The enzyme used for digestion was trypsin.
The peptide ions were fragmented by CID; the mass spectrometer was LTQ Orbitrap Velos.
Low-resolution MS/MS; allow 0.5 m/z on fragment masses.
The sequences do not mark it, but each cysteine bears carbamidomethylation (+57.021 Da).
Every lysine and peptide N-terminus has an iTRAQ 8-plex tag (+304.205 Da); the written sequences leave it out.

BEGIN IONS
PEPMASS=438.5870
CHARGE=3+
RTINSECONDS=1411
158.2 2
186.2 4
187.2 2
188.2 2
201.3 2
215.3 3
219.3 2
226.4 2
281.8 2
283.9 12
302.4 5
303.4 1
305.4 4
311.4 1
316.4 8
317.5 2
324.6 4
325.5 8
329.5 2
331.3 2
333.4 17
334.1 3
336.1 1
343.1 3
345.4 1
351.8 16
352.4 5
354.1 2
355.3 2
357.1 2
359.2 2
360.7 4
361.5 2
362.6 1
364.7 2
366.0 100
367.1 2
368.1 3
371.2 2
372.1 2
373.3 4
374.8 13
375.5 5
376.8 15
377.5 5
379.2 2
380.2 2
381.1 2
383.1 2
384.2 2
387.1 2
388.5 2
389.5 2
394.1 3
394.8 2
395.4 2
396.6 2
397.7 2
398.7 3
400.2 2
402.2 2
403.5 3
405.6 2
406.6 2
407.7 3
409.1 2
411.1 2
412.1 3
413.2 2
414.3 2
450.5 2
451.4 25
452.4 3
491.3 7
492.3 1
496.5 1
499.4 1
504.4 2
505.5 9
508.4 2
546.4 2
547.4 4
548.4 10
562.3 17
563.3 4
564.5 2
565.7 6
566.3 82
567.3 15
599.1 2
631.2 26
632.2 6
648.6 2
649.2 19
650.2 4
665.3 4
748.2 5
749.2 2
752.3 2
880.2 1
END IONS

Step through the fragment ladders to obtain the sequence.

The precursor, m/z 438.5870 with charge state 3+, has neutral mass 1312.739 Da.

y fragments, read from the C-terminus, starting with one water and one proton (19.018):
y1 451.4: +432.4 = K(+304.21)
y2 566.3: +114.9 = D
y3 665.3: +99.0 = V
MH+ - last y ion: 648.4 = an unresolved gap

b-ion ladder, read starting at the N-terminus, from a single proton (1.007):
b? 491.3: +490.3 = possibly W, or A + D, or E + G, or S + V, after taking off the terminal +304.21 (order not shown)
b? 562.3: +71.0 = A
b? 649.2: +86.9 = S
Taking water and the last b ion from MH+ leaves 646.5 = an unresolved gap

These singly charged ions give only part of the sequence: {490.3}ASVDK.

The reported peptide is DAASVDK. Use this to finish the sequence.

(itraq8)-DA accounts for the 490.3 gap (calc. 490.269).
Peptide mass: 1312.745 Da (calculated).

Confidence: highly likely
Fragment annotation: 451.4 y1, 566.3 y2, 283.9 y2(2+), 665.3 y3, 333.4 y3(2+), 376.8 y4(2+), 491.3 b2, 562.3 b3, 649.2 b4, 325.5 b4(2+), 374.8 b5(2+), 548.4 y2-H2O, 631.2 b4-H2O, 316.4 b4-H2O(2+), 366.0 b5-H2O(2+), 452.4 y1+i, 492.3 b2+i, 563.3 b3+i, 567.3 y2+i, 632.2 b4-H2O+i, 650.2 b4+i